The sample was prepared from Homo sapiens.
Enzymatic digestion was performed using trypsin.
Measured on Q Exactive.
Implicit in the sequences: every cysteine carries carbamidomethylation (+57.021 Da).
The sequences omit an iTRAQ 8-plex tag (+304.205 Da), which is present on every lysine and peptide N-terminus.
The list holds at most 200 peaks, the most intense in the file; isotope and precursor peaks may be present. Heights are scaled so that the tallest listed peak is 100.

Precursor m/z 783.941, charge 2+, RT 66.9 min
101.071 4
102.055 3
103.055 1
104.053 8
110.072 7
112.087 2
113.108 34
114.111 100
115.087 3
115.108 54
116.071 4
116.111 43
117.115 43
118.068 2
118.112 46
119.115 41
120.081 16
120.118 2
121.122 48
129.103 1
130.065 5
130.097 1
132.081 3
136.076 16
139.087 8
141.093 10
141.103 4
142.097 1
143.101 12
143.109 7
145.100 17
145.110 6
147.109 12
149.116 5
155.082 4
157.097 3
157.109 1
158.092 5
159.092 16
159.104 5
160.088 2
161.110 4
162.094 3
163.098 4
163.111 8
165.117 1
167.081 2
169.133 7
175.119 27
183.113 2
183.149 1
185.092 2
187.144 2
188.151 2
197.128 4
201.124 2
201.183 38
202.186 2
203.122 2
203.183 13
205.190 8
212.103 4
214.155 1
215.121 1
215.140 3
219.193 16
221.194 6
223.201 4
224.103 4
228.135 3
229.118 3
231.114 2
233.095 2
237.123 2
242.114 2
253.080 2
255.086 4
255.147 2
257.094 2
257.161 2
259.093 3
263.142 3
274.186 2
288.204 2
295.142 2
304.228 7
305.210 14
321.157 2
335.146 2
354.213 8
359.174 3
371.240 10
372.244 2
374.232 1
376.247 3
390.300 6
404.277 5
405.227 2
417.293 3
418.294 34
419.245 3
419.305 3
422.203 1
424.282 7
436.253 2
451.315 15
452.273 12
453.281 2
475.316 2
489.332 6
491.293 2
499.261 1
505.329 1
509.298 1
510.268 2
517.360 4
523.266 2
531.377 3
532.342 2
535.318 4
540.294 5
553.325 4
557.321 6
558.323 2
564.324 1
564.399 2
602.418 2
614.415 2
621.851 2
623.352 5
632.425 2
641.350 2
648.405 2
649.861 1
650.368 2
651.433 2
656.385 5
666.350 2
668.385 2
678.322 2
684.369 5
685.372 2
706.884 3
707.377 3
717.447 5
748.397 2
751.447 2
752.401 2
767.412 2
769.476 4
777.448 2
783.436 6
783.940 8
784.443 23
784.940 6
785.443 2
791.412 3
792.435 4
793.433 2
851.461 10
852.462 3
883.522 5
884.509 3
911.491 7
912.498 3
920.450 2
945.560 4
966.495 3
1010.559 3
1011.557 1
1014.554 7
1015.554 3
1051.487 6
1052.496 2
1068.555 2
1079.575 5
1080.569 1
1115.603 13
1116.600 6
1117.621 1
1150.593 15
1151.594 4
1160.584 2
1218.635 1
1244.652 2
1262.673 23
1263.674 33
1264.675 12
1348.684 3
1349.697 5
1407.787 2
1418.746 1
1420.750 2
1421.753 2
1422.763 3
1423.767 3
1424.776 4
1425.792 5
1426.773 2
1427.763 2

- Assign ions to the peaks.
  175.119 y(1), 274.186 y(2), 371.240 y(3), 557.321 y(4), 656.385 y(5), 883.522 y(7), 1014.554 y(8), 1115.603 y(9), 452.273 b(1), 553.325 b(2), 684.369 b(3), 911.491 b(5), 1010.559 b(6), 157.109 y(1)-H2O, 158.092 y(1)-NH3, 257.161 y(2)-NH3, 354.213 y(3)-NH3, 540.294 y(4)-NH3, 767.412 y(6)-NH3, 499.261 y(8)-NH3 2+, 535.318 b(2)-H2O, 666.350 b(3)-H2O, 424.282 a(1), 783.940 precursor 2+, 359.174 int MVQ, 101.071 imm Q, 104.053 imm M, 112.087 imm R-NH3, 159.092 imm W, 305.210 tag ion, 113.108 tag reporter, 114.111 tag reporter, 115.108 tag reporter, 116.111 tag reporter, 117.115 tag reporter, 118.112 tag reporter, 119.115 tag reporter, 120.118 tag reporter, 121.122 tag reporter, 372.244 y(3) M+1, 453.281 b(1) M+1, 558.323 y(4) M+1, 685.372 b(3) M+1, 912.498 b(5) M+1, 1011.557 b(6) M+1, 1015.554 y(8) M+1, 1116.600 y(9) M+1

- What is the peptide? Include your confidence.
  FTMVQVWPVR, probability 0.99
Apparently also in the isolation window: LALDVEIATYR, 2+, precursor 784.45. Ions: 489.332 b(2), 510.268 y(4), 602.418 b(3), 623.352 y(5), 717.447 b(4), 851.461 y(7), 945.560 b(6), 1079.575 y(9)